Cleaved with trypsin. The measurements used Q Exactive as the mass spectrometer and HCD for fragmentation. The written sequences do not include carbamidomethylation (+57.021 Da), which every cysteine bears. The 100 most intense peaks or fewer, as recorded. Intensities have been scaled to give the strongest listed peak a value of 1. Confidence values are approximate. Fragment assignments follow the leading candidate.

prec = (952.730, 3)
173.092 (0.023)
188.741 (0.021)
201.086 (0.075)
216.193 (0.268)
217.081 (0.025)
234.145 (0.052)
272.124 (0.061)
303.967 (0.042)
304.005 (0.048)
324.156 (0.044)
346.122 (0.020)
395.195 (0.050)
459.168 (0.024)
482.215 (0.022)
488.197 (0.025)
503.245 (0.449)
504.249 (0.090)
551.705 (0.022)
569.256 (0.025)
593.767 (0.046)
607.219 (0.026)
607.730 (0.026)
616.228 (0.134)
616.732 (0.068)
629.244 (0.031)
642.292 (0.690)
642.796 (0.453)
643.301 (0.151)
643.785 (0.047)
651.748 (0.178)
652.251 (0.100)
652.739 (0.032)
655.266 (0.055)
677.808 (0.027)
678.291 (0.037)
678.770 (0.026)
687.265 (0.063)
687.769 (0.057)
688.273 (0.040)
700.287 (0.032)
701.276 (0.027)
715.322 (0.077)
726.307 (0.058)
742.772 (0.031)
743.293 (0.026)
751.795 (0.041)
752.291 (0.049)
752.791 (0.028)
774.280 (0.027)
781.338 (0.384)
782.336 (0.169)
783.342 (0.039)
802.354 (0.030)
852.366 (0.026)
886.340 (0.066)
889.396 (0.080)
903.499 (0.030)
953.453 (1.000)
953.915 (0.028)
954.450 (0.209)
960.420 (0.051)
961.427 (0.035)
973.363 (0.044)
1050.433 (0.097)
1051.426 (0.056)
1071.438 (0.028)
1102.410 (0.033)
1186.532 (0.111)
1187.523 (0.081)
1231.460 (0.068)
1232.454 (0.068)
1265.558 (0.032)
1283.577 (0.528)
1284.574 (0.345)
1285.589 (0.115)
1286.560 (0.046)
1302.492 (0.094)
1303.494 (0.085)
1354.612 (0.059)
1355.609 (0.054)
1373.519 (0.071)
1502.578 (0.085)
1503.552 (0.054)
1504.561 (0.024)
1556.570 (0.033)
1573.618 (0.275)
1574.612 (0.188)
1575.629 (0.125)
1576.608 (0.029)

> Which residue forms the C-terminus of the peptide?
Lysine [K].

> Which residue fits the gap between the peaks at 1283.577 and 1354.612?
For a gap of 71.035, the match is alanine (A), with residue mass 71.037.

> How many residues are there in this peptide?
Residue count: 28.

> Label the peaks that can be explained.
mz,ion
234.15,y2
503.25,y5
715.32,y7
802.35,y8
889.40,y9
960.42,y10
1186.53,y12
593.77,y12²⁺
1283.58,y13
642.29,y13²⁺
1354.61,y14
677.81,y14²⁺
655.27,b6
726.31,b7
886.34,b8
973.36,b9
1102.41,b10
551.71,b10²⁺
1231.46,b11
616.23,b11²⁺
1302.49,b12
651.75,b12²⁺
1373.52,b13
687.27,b13²⁺
1502.58,b14
751.80,b14²⁺
1573.62,b15
1071.44,b21²⁺
1265.56,y13-H2O
607.22,b11-H2O²⁺
742.77,b14-H2O²⁺
173.09,int(EA-CO)
201.09,int(EA)
217.08,int(SE)
272.12,int(EAA)
324.16,int(PPE)
346.12,int(SEE)
395.20,int(EAPP)
569.26,int(PPEASS)
504.25,y5 iso1
616.73,b11²⁺ iso1
642.80,y13²⁺ iso1
643.30,y13²⁺ iso2
652.25,b12²⁺ iso1
687.77,b13²⁺ iso1
688.27,b13²⁺ iso2
752.29,b14²⁺ iso1
752.79,b14²⁺ iso2
961.43,y10 iso1
1232.45,b11 iso1
1284.57,y13 iso1
1303.49,b12 iso1
1355.61,y14 iso1
1574.61,b15 iso1
1575.63,b15 iso2

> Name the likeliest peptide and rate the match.
ASEHTEACSEEAAEAPPEASSPDPGDSK - 0.99

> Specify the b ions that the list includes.
b6, b7, b8, b9, b10, b11, b12, b13, b14, b15 and b21.

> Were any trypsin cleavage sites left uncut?
Zero.